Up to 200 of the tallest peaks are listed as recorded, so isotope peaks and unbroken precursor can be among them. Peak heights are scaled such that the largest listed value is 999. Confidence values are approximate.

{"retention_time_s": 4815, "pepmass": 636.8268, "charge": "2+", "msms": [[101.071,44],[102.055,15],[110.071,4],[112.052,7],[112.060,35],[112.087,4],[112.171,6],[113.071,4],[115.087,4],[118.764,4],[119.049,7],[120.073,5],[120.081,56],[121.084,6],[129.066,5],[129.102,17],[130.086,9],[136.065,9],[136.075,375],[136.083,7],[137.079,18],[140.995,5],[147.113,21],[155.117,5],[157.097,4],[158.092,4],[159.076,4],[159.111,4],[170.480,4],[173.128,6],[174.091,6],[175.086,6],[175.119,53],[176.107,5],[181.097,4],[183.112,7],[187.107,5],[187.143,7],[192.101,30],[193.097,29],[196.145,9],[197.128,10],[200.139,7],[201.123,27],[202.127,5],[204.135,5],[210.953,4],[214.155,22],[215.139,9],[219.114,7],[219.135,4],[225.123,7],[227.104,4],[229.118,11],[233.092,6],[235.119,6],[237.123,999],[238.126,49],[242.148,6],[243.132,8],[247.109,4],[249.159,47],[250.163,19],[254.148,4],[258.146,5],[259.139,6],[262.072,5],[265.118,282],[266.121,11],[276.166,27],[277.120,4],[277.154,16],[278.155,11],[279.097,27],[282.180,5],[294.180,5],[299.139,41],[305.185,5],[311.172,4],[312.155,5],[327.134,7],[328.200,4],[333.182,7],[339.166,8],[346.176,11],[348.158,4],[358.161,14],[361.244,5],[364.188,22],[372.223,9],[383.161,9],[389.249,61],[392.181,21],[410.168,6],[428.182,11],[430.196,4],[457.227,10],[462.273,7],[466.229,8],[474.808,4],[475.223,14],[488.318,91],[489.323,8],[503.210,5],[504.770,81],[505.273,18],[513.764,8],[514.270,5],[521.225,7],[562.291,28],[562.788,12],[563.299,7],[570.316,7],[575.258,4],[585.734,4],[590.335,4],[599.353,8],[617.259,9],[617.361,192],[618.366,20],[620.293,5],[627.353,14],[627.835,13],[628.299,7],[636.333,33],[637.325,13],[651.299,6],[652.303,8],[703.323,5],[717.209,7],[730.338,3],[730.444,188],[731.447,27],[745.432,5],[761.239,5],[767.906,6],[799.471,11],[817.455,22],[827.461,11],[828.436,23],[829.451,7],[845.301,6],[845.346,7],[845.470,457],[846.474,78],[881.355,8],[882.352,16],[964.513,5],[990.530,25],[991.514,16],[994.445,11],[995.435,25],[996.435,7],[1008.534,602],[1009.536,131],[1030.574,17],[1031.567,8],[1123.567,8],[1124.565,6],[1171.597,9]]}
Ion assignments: y1 +R 175.119, y2 +T 276.166, y3 +L 389.249, y4 +V 488.318, y5 +E 617.361, y6 +L 730.444, y7 +N(deam) 845.470, y8 +Y 1008.534, y8 2+ 504.770, y9 +Y 1171.597, b2 +TY 265.118, b3 +Y 428.182, y1-NH3 158.092, y2-NH3 259.139, y3-NH3 372.223, y5-H2O 599.353, y7-H2O 827.461, y7-NH3 828.436, y8-H2O 990.530, y8-NH3 991.514, b2-H2O 247.109, b3-H2O 410.168, a2 237.123, LT-CO internal 187.143, LT-H2O internal 197.128, N(deam)L-CO internal 201.123, LT internal 215.139, LE-H2O internal 225.123, N(deam)L internal 229.118, LE internal 243.132, YN(deam) internal 279.097, YY-CO internal 299.139, YY internal 327.134, N(deam)LE internal 358.161, YN(deam)L internal 392.181, N(deam)LEV internal 457.227, YN(deam)LE internal 521.225, immonium E 102.055, immonium R-NH3 112.087, immonium Y 136.075, immonium Y M+1 137.079, N(deam)L-CO internal M+1 202.127, a2 M+1 238.126, b2 M+1 266.121, y4 M+1 489.323, y8 2+ M+1 505.273, y5 M+1 618.366, y6 M+1 731.447, y7 M+1 846.474, y8 M+1 1009.536
Call: TYYN(deam)LEVLTR [99%]
Modified residues: deamidation on N4; Formula: C58H89N13O19; Calculated monoisotopic mass: 1271.6398 Da; Error: -0.6 ppm; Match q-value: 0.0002; Precursor neutral mass: 1271.639 Da; Order taken from the database: none

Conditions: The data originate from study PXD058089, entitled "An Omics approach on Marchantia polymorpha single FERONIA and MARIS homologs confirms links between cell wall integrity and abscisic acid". Sample origin: Marchantia polymorpha. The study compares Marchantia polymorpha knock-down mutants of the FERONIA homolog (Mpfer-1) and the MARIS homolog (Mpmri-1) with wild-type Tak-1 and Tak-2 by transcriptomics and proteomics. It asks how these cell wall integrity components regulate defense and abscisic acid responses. Proteolysis was carried out with trypsin. Mass spectrometer: Q Exactive Plus. Fragmentation method: HCD.